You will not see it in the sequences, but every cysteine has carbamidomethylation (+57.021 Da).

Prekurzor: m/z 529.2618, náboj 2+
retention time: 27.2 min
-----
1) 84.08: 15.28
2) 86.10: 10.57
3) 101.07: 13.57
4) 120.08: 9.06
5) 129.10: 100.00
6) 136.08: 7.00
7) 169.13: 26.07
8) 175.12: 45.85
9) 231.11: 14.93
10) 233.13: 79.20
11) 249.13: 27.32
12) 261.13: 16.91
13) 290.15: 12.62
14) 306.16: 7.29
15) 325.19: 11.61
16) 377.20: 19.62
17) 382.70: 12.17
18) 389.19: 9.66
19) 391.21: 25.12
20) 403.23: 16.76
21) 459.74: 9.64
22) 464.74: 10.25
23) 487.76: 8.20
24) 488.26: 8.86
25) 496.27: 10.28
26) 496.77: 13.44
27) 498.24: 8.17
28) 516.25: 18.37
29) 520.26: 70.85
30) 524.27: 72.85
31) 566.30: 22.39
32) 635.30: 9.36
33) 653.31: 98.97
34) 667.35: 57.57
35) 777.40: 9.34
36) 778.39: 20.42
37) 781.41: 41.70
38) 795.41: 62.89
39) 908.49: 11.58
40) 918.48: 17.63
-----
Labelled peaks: 653.31 y5, 524.27 y4, 520.26 p-H2O^2+, 175.12 y1, 781.41 y6, 249.13 a2, 391.21 y6^2+, 377.20 y3, 516.25 b4-H2O, 84.08 immonium K-NH3, 382.70 y6-NH3^2+, 464.74 y7^2+, 635.30 y5-H2O, 120.08 immonium F, 306.16 y2
Candidate peptides:
#1 EFKEFAMR: 0.99
Chemical formula: C48H72N12O13S; Monoisotopic mass: 1056.5063 Da; Explained intensity: 46%; Backbone bonds with an ion: 7 of 7; Protein match: Large-conductance mechanosensitive channel (mscL, A0A246ESZ0); Protein positions: 6-13; Taxon: Prevotella intermedia; Measured neutral mass: 1056.509 Da; Residues whose order the peaks leave open: none
Probable co-eluting peptide: M[Oxidation]LQTYIDR (2+, m/z 528.26): 261.13 b2, 290.15 y2, 389.19 b3, 403.23 y3, 566.30 y4, 667.35 y5, 795.41 y6, 908.49 y7

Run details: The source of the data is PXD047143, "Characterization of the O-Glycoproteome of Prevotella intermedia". Taxonomy: Prevotella intermedia ATCC 25611 = DSM 20706. Sample details: strain: ATCC 25611. Cleaved with trypsin. Spectra from Orbitrap Fusion Lumos.